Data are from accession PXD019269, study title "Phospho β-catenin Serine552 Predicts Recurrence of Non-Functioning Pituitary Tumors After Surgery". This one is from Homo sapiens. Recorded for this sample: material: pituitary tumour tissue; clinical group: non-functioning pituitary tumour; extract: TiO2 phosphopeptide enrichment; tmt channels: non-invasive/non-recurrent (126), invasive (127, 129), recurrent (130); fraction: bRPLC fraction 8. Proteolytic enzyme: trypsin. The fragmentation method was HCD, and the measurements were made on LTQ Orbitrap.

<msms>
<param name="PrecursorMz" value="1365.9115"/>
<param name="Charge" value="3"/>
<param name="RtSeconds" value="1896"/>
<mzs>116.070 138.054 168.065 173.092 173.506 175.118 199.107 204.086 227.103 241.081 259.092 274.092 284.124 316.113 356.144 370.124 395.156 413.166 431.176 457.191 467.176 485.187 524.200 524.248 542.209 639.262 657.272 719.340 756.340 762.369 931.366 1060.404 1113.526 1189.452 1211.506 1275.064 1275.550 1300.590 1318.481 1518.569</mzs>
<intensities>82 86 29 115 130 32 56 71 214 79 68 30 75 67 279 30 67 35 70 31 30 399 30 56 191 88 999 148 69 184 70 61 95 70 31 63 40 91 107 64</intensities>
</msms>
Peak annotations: [(762.37, "y7"), (719.34, "b5"), (1113.53, "y11-H3PO4"), (1275.06, "b21++"), (524.25, "b8++"), (175.12, "y1"), (1211.51, "y11")]
Candidates, best first:
1. (+229.16)-GSETDGRDQTIALEEC(+57.02)NQEGEPGT(+79.97)PANS(+79.97)PSSTSQR as its M+1 isotope - weak